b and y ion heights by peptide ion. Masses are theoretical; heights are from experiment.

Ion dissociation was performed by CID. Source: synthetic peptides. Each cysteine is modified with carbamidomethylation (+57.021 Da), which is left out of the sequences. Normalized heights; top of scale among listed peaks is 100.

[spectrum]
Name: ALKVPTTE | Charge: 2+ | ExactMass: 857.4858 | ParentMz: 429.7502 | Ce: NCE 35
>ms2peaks
[148.060 12] [y1+]
[185.128 26] [b2+]
[249.108 15] [y2+]
[313.223 13] [b3+]
[350.156 3] [y3+]
[356.224 3] [b7++]
[394.232 8] [y7++]
[412.292 54] [b4+]
[447.209 38] [y4+]
[509.345 4] [b5+]
[546.277 40] [y5+]
[610.392 16] [b6+]
[674.372 100] [y6+]
[711.440 33] [b7+]
[787.456 2] [y7+]

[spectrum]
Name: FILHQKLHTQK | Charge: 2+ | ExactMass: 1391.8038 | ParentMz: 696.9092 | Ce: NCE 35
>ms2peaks
[261.160 19] [b2+]
[275.171 8] [y2+]
[374.244 5] [b3+]
[376.219 32] [y3+]
[377.732 7] [y6++]
[509.303 7] [b8++]
[510.291 74] [y8++]
[511.303 24] [b4+]
[513.278 46] [y4+]
[559.827 10] [b9++]
[566.833 100] [y9++]
[623.856 68] [b10++]
[626.362 34] [y5+]
[639.361 48] [b5+]
[754.457 44] [y6+]
[767.456 18] [b6+]
[880.540 29] [b7+]
[882.516 54] [y7+]
[1017.599 45] [b8+]
[1019.574 42] [y8+]
[1118.647 24] [b9+]
[1132.659 16] [y9+]
[1245.743 1] [y10+]
[1246.705 5] [b10+]

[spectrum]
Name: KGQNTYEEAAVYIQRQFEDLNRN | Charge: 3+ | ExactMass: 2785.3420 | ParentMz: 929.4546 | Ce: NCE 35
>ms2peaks
[314.182 2] [b3+]
[403.205 2] [y3+]
[411.193 3] [b7++]
[428.225 2] [b4+]
[511.233 3] [b9++]
[516.289 59] [y4+]
[518.246 2] [y8++]
[529.273 2] [b5+]
[546.751 1] [b10++]
[596.286 4] [b11++]
[631.316 18] [y5+]
[660.326 3] [y10++]
[692.336 4] [b6+]
[716.868 3] [y11++]
[760.358 4] [y6+]
[798.389 19] [b14++]
[821.379 5] [b7+]
[847.934 11] [y13++]
[876.439 9] [b15++]
[883.453 16] [y14++]
[907.427 6] [y7+]
[918.971 27] [y15++]
[940.469 2] [b16++]
[950.421 5] [b8+]
[983.492 36] [y16++]
[1014.003 3] [b17++]
[1021.458 4] [b9+]
[1035.485 5] [y8+]
[1048.014 45] [y17++]
[1078.524 20] [b18++]
[1092.496 7] [b10+]
[1129.545 61] [y18++]
[1136.037 98] [b19++]
[1180.069 49] [y19++]
[1191.587 10] [y9+]
[1192.579 7] [b20++]
[1237.091 43] [y20++]
[1249.601 3] [b21++]
[1301.120 4] [y21++]
[1327.651 1] [b22++]
[1329.631 100] [y22++]
[1354.627 4] [b12+]
[1467.711 2] [b13+]

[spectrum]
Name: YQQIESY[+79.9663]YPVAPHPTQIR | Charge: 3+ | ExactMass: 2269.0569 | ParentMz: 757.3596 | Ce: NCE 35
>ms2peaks
[288.203 2] [y2+]
[292.129 22] [b2+]
[307.685 2] [y5++]
[376.214 21] [y6++]
[416.262 1] [y3+]
[420.188 23] [b3+]
[424.741 9] [y7++]
[460.259 38] [y8++]
[517.309 3] [y4+]
[533.272 23] [b4+]
[558.320 33] [y10++]
[614.362 19] [y5+]
[639.851 29] [y11++]
[662.314 14] [b5+]
[749.346 6] [b6+]
[761.366 3] [y12++]
[804.882 84] [y13++]
[848.474 18] [y7+]
[869.403 54] [y14++]
[877.385 2] [b14++]
[919.511 15] [y8+]
[925.945 100] [y15++]
[927.909 2] [b15++]
[989.975 35] [y16++]
[991.938 1] [b16++]
[992.376 6] [b7+]
[1018.579 2] [y9+]
[1115.632 3] [y10+]
[1155.439 6] [b8+]
[1351.561 14] [b10+]
[1422.598 2] [b11+]

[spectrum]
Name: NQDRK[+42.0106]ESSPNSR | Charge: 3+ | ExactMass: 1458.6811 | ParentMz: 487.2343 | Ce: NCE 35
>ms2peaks
[175.119 4] [y1+]
[188.601 2] [y3++]
[237.127 29] [y4++]
[243.109 21] [b2+]
[280.643 6] [y5++]
[324.159 7] [y6++]
[342.675 14] [b5++]
[358.136 6] [b3+]
[376.194 7] [y3+]
[388.680 2] [y7++]
[407.196 84] [b6++]
[450.712 37] [b7++]
[473.247 100] [y4+]
[473.733 31] [y8++]
[494.228 3] [b8++]
[542.755 2] [b9++]
[551.784 10] [y9++]
[560.279 33] [y5+]
[599.776 6] [b10++]
[609.297 85] [y10++]
[643.292 4] [b11++]
[647.311 58] [y6+]
[673.326 5] [y11++]
[684.342 4] [b5+]
[776.353 12] [y7+]
[813.385 8] [b6+]
[900.417 3] [b7+]
[987.449 7] [b8+]

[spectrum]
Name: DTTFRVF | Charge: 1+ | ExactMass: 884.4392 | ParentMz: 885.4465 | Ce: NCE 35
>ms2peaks
[421.256 1] [y3+]
[568.324 4] [y4+]
[621.299 24] [b5+]
[669.372 4] [y5+]
[720.367 10] [b6+]
[770.420 100] [y6+]

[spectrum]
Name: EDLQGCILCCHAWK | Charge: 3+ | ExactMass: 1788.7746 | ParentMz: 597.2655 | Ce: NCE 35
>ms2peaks
[351.163 2] [y5++]
[358.161 1] [b3+]
[431.178 21] [y6++]
[486.219 1] [b4+]
[487.720 17] [y7++]
[543.241 1] [b5+]
[544.262 16] [y8++]
[624.278 7] [y9++]
[652.788 100] [y10++]
[716.818 30] [y11++]
[773.360 10] [y12++]
[830.873 2] [y13++]

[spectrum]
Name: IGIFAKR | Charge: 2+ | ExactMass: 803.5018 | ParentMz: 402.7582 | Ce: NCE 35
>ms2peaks
[171.113 6] [b2+]
[175.119 17] [y1+]
[261.163 11] [y4++]
[284.197 8] [b3+]
[303.214 8] [y2+]
[317.705 53] [y5++]
[346.216 100] [y6++]
[374.251 29] [y3+]
[431.265 2] [b4+]
[502.302 4] [b5+]
[521.319 70] [y4+]
[630.397 3] [b6+]
[634.404 14] [y5+]
[691.425 24] [y6+]

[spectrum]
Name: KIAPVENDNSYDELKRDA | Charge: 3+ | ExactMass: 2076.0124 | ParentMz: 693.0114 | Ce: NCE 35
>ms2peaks
[242.186 1] [b2+]
[313.223 4] [b3+]
[361.183 3] [y3+]
[366.206 1] [y6++]
[489.278 3] [y4+]
[505.251 1] [y8++]
[548.767 2] [y9++]
[602.362 3] [y5+]
[605.789 9] [y10++]
[638.387 1] [b6+]
[663.302 6] [y11++]
[720.323 5] [y12++]
[731.405 5] [y6+]
[784.845 7] [y13++]
[834.379 4] [y14++]
[846.432 5] [y7+]
[867.457 4] [b8+]
[882.905 87] [y15++]
[918.424 100] [y16++]
[974.966 47] [y17++]
[1009.495 2] [y8+]
[1068.532 1] [b10+]
[1096.527 1] [y9+]
[1210.570 3] [y10+]
[1346.622 1] [b12+]